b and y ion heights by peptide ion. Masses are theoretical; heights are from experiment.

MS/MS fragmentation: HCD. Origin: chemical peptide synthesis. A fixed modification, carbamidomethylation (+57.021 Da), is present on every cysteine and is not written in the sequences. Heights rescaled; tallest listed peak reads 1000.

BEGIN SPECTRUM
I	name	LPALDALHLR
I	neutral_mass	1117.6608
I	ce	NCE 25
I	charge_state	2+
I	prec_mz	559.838
175.119 [24] <y1>
211.144 [86] <b2>
282.181 [98] <b3>
288.203 [27] <y2>
305.195 [1] <y5++>
362.709 [4] <y6++>
395.265 [35] <b4>
419.251 [19] <y7++>
425.262 [45] <y3>
454.769 [66] <y8++>
503.296 [1000] <y9++>
510.292 [35] <b5>
538.346 [33] <y4>
581.329 [18] <b6>
609.383 [61] <y5>
694.413 [9] <b7>
724.410 [115] <y6>
831.472 [11] <b8>
837.494 [65] <y7>
908.531 [122] <y8>
944.556 [8] <b9>
1005.584 [29] <y9>
END SPECTRUM

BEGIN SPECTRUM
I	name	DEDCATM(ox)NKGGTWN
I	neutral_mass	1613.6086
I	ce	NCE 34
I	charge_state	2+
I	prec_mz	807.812
133.061 [646] <y1>
245.077 [1000] <b2>
319.140 [457] <y2>
360.104 [697] <b3>
420.188 [33] <y3>
520.134 [143] <b4>
534.231 [58] <y5>
548.248 [58] <y10++>
591.172 [113] <b5>
662.326 [252] <y6>
692.219 [116] <b6>
776.369 [288] <y7>
839.255 [23] <b7>
923.404 [166] <y8>
953.298 [19] <b8>
1024.452 [283] <y9>
1095.489 [157] <y10>
1195.435 [61] <b11>
1255.519 [34] <y11>
1296.483 [77] <b12>
1370.546 [23] <y12>
END SPECTRUM

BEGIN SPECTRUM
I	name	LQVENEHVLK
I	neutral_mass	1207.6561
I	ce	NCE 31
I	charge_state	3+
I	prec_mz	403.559
147.113 [1000] <y1>
242.150 [757] <b2>
248.666 [56] <y4++>
260.197 [662] <y2>
341.218 [43] <b3>
359.265 [372] <y3>
370.208 [206] <y6++>
434.730 [333] <y7++>
475.241 [96] <b8++>
484.264 [435] <y8++>
496.324 [400] <y4>
625.367 [215] <y5>
739.410 [874] <y6>
868.452 [803] <y7>
949.474 [52] <b8>
967.521 [66] <y8>
END SPECTRUM

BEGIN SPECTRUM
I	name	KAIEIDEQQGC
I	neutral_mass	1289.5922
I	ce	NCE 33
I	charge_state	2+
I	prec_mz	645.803
179.048 [1000] <y1>
200.139 [50] <b2>
236.070 [731] <y2>
313.223 [153] <b3>
335.692 [5] <b6++>
364.129 [100] <y3>
400.213 [18] <b7++>
442.266 [145] <b4>
464.243 [15] <b8++>
492.187 [23] <y4>
528.272 [12] <b9++>
555.350 [236] <b5>
556.783 [19] <b10++>
670.377 [156] <b6>
799.420 [108] <b7>
927.478 [106] <b8>
1055.537 [57] <b9>
1112.558 [26] <b10>
END SPECTRUM

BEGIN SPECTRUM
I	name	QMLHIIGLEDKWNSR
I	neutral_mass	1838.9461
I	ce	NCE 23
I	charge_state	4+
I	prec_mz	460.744
175.119 [12] <y1>
262.151 [7] <y2>
281.640 [25] <y4++>
345.688 [27] <y5++>
349.845 [13] <y8+++>
373.190 [6] <b3>
376.194 [52] <y3>
403.201 [130] <y6++>
406.547 [12] <y10+++>
444.242 [9] <y11+++>
467.723 [190] <y7++>
489.928 [108] <y12+++>
510.249 [60] <b4>
524.265 [102] <y8++>
527.623 [114] <y13+++>
552.775 [1000] <y9++>
562.273 [147] <y4>
571.303 [76] <y14+++>
609.317 [342] <y10++>
623.333 [53] <b5>
665.859 [78] <y11++>
690.368 [23] <y5>
734.389 [12] <y12++>
793.439 [7] <b7>
805.395 [24] <y6>
934.438 [14] <y7>
END SPECTRUM

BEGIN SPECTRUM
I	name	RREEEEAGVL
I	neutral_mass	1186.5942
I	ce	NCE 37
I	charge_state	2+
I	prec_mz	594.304
132.102 [124] <y1>
231.170 [85] <y2>
313.210 [77] <b2>
350.672 [179] <b5++>
415.194 [439] <b6++>
442.252 [21] <b3>
450.712 [169] <b7++>
479.223 [1000] <b8++>
528.757 [205] <b9++>
571.295 [48] <b4>
700.337 [30] <b5>
829.380 [40] <b6>
957.438 [204] <b8>
1031.500 [26] <y9>
1056.507 [18] <b9>
END SPECTRUM

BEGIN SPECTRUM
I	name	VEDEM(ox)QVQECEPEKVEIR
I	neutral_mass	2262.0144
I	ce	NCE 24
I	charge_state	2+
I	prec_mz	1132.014
175.119 [345] <y1>
288.203 [557] <y2>
417.246 [587] <y3>
516.314 [267] <y4>
620.223 [109] <b5>
644.409 [362] <y5>
748.282 [309] <b6>
822.406 [67] <y13++>
847.350 [508] <b7>
870.504 [1000] <y7>
895.924 [234] <y14++>
960.445 [907] <y15++>
975.409 [202] <b8>
999.547 [288] <y8>
1017.959 [696] <y16++>
1104.451 [265] <b9>
1159.578 [566] <y9>
1288.620 [433] <y10>
1393.525 [157] <b11>
1416.679 [686] <y11>
1515.747 [142] <y12>
1643.806 [63] <y13>
1846.783 [182] <b15>
1975.826 [119] <b16>
END SPECTRUM

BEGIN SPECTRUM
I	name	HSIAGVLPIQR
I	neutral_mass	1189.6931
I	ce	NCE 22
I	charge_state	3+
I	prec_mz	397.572
175.119 [18] <y1>
225.098 [14] <b2>
257.161 [419] <y4++>
283.158 [26] <b6++>
303.178 [25] <y2>
313.703 [66] <y5++>
338.182 [15] <b3>
339.700 [9] <b7++>
388.227 [17] <b8++>
416.262 [61] <y3>
466.241 [148] <b5>
513.314 [1000] <y4>
565.309 [741] <b6>
626.398 [46] <y5>
678.393 [112] <b7>
END SPECTRUM

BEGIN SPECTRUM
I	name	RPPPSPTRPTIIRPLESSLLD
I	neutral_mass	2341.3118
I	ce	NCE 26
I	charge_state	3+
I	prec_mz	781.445
247.129 [70] <y2>
445.254 [295] <b8++>
600.846 [60] <b11++>
727.417 [73] <y13++>
735.439 [112] <b13++>
996.560 [66] <y18++>
1045.086 [108] <y19++>
1093.613 [1000] <y20++>
1142.642 [174] <y10>
1453.826 [130] <y13>
END SPECTRUM